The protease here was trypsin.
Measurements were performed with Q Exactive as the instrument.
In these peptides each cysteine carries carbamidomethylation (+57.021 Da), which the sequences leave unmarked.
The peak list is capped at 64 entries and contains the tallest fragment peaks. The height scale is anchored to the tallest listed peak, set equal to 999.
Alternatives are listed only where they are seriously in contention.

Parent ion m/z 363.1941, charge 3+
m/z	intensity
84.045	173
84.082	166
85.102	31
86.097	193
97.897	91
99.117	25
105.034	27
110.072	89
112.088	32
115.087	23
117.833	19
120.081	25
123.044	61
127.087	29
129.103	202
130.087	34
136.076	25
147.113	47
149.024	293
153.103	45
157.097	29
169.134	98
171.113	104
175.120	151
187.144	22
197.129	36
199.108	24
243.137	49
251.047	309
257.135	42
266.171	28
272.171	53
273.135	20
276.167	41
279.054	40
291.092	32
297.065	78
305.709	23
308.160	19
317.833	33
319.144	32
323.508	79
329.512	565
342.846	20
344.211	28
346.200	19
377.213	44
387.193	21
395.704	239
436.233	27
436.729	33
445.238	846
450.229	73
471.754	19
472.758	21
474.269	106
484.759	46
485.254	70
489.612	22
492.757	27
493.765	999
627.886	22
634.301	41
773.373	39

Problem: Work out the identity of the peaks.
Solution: 175.120 [y1 +R] | 276.167 [y2 +T] | 377.213 [y3 +T] | 474.269 [y4 +P] | 634.301 [y5 +C] | 395.704 [y6(2+) +R] | 445.238 [y7(2+) +V] | 493.765 [y8(2+) +P] | 329.512 [y8(3+)] | 199.108 [b2 +TP] | 773.373 [y6-NH3] | 387.193 [y6-NH3(2+)] | 436.233 [y7-H2O(2+)] | 436.729 [y7-NH3(2+)] | 484.759 [y8-H2O(2+)] | 485.254 [y8-NH3(2+)] | 171.113 [a2] | 169.134 [internal PV-CO] | 197.129 [internal PV] | 112.088 [imm. R-NH3]

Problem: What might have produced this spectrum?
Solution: TPVRCPTTR
Assignment confidence: high
Competing matches: none close